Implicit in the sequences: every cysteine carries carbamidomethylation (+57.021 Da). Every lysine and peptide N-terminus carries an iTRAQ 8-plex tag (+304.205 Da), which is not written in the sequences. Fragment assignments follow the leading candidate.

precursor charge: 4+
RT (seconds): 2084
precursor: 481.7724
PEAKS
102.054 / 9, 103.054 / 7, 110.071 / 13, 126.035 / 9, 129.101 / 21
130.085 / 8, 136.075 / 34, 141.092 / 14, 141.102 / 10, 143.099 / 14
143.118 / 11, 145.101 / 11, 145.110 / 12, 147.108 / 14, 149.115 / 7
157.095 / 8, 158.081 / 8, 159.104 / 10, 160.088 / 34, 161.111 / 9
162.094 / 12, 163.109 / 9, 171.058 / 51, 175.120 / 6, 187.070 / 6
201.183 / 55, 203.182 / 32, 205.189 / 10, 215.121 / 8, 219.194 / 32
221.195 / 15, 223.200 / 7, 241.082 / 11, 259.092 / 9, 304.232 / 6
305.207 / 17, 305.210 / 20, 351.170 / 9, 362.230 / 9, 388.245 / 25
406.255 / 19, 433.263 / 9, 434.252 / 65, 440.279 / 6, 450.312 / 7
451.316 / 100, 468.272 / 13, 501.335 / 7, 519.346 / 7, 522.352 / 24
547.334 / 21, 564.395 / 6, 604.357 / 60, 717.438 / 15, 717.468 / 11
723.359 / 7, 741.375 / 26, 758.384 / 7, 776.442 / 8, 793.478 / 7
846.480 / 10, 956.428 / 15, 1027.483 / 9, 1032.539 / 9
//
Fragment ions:
ion	m/z
y1	451.316
y2	564.395
y4	793.478
b1	434.252
b2	547.334
b3	604.357
b4	717.438
b5	846.480
b7	1032.539
y4-NH3	776.442
a1	406.255
a2	519.346
imm E	102.054
whole tag	305.210
Proposed peptide: ELGLEEGVDNLK [99%]
Monoisotopic mass: 1923.0774 Da | Mass error: -8.8 ppm | Bond coverage: 9 of 11 | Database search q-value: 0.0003 | From protein: DnaJ homolog subfamily C member 9 (Dnajc9, Q91WN1) | Species: Mus musculus | Observed mass: 1923.060 Da

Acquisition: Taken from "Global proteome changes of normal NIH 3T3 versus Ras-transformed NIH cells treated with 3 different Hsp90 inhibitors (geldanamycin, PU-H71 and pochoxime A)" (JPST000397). organism=Mus musculus. Conditions of this sample: material: cultured fibroblast cells; time: 24 h treatment; medium: DMEM with 10% fetal bovine serum; mixed in run: normal NIH-3T3 and Ras-transformed NIH-3T3 cells treated with vehicle (DMSO), geldanamycin, PU-H71 or pochoxime A. Digestion: trypsin. The instrument in this experiment was TripleTOF 5600.